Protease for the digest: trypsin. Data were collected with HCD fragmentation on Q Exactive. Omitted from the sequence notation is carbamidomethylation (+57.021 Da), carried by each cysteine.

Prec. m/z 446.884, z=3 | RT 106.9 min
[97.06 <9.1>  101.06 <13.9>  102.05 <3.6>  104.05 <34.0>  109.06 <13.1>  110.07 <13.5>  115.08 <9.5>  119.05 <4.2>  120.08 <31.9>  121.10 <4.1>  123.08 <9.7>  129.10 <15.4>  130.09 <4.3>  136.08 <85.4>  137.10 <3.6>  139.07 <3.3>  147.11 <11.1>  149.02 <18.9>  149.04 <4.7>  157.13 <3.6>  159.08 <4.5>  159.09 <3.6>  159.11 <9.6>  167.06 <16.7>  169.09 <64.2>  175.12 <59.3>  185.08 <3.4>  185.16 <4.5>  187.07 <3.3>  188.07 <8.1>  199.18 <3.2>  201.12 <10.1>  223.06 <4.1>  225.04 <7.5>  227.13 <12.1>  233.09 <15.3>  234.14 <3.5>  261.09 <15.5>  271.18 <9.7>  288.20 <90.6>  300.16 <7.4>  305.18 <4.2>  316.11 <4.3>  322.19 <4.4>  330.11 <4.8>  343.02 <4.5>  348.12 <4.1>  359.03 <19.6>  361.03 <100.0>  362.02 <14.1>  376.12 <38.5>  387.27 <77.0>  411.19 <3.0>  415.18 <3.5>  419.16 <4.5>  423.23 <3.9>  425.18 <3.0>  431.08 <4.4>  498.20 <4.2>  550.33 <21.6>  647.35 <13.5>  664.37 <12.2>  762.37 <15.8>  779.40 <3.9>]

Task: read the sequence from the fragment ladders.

Precursor m/z 446.884, charge 3+, neutral mass 1337.630 Da.

y series, C-terminal residue first, counted from water plus a proton (19.018):
y1 175.12: +156.10 = R
y2 288.20: +113.08 = L/I
y3 387.27: +99.07 = V
y4 550.33: +163.06 = Y
y5 664.37: +114.04 = N
y6 779.40: +115.03 = D
Remainder from the last y ion to MH+: 559.24 = a gap, left open

Beginning at a proton (1.007), read the b ions from the N-terminus:
b2 261.09: +260.08 = possibly E + M
b3 376.12: +115.03 = D

b 376.12 plus y 779.40 differs from the neutral mass plus two protons by 184.12 = possibly A + L/I

The steps fix [260.08 Da]D[184.12 Da]DNYVLR, where a mass stands for residues that they leave open. I and L are not distinguished.

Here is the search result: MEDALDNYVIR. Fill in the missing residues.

260.08 = ME (calculated 260.083)
184.12 = AL (calculated 184.121)
The whole peptide comes to 1337.629 Da, against 1337.630 measured.

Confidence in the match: 99%
Labelled peaks:
ion	m/z
y1	175.12
y2	288.20
y3	387.27
y4	550.33
y5	664.37
y6	779.40
b2	261.09
b3	376.12
y2-NH3	271.18
y5-NH3	647.35
y6-NH3	762.37
a2	233.09
a3	348.12
internal DA-CO	159.08
internal DA	187.07
internal DAL	300.16
internal EDA	316.11
internal DALD	415.18
imm. E	102.05
imm. M	104.05
imm. Y	136.08